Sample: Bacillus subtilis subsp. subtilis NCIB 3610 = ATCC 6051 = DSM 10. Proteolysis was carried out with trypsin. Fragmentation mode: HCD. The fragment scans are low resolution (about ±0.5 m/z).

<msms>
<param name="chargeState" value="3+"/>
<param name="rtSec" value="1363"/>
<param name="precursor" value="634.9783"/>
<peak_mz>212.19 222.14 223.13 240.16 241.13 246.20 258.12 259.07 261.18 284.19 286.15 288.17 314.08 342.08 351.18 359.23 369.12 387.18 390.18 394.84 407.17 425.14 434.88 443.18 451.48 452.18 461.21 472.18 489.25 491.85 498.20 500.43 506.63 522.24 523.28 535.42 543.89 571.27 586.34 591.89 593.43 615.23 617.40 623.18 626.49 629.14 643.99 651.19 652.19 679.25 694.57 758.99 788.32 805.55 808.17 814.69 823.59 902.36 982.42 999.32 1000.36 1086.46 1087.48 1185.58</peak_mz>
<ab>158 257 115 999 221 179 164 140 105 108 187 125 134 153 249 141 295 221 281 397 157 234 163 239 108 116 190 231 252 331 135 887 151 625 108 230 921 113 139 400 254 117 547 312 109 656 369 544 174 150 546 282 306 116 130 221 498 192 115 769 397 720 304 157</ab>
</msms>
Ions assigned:
- y2+, 288.17
- y3+, 359.23
- y4+, 522.24
- y5+, 651.19
- y6+, 788.32
- y6++, 394.84
- y7+, 902.36
- y8+, 999.32
- y8++, 500.43
- y9+, 1086.46
- y9++, 543.89
- y10+, 1185.58
- y10++, 593.43
- y11++, 643.99
- y12++, 694.57
- y13++, 758.99
- y14++, 823.59
- y15+++, 591.89
- b2+, 258.12
- b3+, 387.18
- b5+, 617.40
- b14++, 808.17
- y3-NH3+, 342.08
- b2-H2O+, 240.16
- b3-H2O+, 369.12
- b4-H2O+, 498.20
- p-H2O+++, 629.14
- y4+ M+1, 523.28
- y5+ M+1, 652.19
- y8+ M+1, 1000.36
- y9+ M+1, 1087.48
Putative peptide: EKEETTVSPNHEYALR
ID confidence: 99%
Formula: C81H127N23O30; Bond coverage: 14 of 15; Protein's organism: Bacillus subtilis; Stretches of unproven order: L15-R16